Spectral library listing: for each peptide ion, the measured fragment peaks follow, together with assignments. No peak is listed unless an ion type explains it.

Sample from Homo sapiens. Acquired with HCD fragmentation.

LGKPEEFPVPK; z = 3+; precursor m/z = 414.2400
120.082/50.93% immonium F
129.103/61.47% y1-H2O
130.087/7.50% y1-NH3
147.113/15.05% y1
169.134/7.51% PV-CO internal
186.125/14.84% GK internal
197.129/5.06% PV internal
199.108/5.61% PE-CO internal
209.093/4.99% PE-H2O internal
220.648/7.88% y4 2+
226.156/26.90% y2-H2O
227.103/13.66% PE internal
244.167/100.00% y2
343.236/4.21% y3
356.146/20.18% PEE internal
440.289/18.54% y4
471.752/21.42% y8 2+
503.216/10.73% PEEF internal
564.314/3.87% y10 2+
587.359/6.06% y5
654.348/17.86% b6
699.334/8.15% PEEFPV internal
716.404/5.48% y6
801.423/5.04% b7
845.443/3.88% y7
942.498/23.22% y8
Estimated probability: 90%

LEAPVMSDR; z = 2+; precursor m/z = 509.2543
141.102/6.23% AP-CO internal
169.097/6.17% AP internal
169.133/14.93% PV-CO internal
175.118/19.60% y1
197.128/12.18% PV internal
215.138/57.18% a2
243.133/83.01% b2
268.164/3.30% APV internal
314.170/10.98% b3
352.672/52.15% y6 2+
377.177/12.57% y3
388.191/11.73% y7 2+
607.285/30.37% y5
704.337/100.00% y6
757.367/3.94% y7-H2O
758.355/3.22% y7-NH3
775.374/78.96% y7
886.399/4.93% y8-H2O
904.416/18.86% y8
Estimated probability: 99%